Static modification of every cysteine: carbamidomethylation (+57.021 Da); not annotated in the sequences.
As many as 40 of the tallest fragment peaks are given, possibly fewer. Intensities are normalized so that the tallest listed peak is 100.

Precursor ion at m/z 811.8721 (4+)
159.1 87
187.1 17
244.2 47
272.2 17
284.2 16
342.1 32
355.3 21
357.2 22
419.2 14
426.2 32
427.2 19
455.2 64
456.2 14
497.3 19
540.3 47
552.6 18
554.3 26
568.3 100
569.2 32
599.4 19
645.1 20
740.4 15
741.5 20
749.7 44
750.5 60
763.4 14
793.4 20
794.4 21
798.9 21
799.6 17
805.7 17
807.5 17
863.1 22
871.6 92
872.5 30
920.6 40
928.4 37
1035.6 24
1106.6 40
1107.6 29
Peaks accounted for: no ion series assigned
Shortlist: no confident match
Observed mass: 3243.459 Da

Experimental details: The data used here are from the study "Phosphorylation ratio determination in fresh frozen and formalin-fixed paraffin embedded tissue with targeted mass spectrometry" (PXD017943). Taxonomy: Homo sapiens. Experimental condition: material: fresh frozen brain tissue; clinical group: normal brain. Source instrument: Orbitrap Fusion Lumos. The fragment scans are low resolution (about ±0.5 m/z).